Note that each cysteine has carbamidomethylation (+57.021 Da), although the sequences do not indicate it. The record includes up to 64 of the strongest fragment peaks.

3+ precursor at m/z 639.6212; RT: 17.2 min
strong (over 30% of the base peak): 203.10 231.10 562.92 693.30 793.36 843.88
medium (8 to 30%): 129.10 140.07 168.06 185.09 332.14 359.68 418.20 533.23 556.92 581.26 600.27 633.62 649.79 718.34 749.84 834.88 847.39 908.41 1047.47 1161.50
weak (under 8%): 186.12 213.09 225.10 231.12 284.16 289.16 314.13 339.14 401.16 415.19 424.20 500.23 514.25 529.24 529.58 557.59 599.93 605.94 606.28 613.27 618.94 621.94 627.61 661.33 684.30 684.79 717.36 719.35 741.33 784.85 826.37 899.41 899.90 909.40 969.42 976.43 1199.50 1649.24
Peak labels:
186.12  int. GK
203.10  a2
213.09  b2-H2O
225.10  int. SH
231.10  b2
289.16  y3
314.13  b3-H2O
332.14  b3
339.14  int. SHN
359.68  y7^2
401.16  b4-H2O
415.19  y8-H2O^2
418.20  y4
424.20  y8^2
514.25  b5-H2O
529.24  y15^3
529.58  y15^3 iso1
533.23  y5
562.92  y16^3
581.26  y11^2
600.27  b11^2
605.94  y17^3
606.28  y17^3 iso1
633.62  prec-H2O^3
649.79  y12^2
661.33  y6
684.30  b13-NH3^2
684.79  y13-NH3^2
693.30  y13^2
718.34  y7
741.33  b14-H2O^2
749.84  y14^2
784.85  y15-NH3^2
793.36  y15^2
834.88  y16-H2O^2
843.88  y16^2
847.39  y8
899.41  y17-H2O^2
899.90  y17-NH3^2
908.41  y17^2
976.43  y9
1047.47  y10
1161.50  y11
1199.50  b11
Ranking:
* TETSLSHNAEEGKDEGGR: very strong
Formula: C75H121N25O34 | Monoisotopic mass: 1915.8508 Da | Matched intensity: 85% | Bond coverage: 15 of 17 | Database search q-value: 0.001 | Taxon: Caenorhabditis elegans | Precursor neutral mass: 1915.842 Da | Cleavage: one end was not made by the enzyme | Residues whose order the peaks leave open: G16-R18

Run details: Sample: Caenorhabditis elegans. The sample: material: embryos; treatment: heat stress (26 °C); extract: GFP-Trap immunoprecipitation. Proteins were cut into peptides with trypsin. Fragmentation: HCD; instrument: Orbitrap Exploris 480.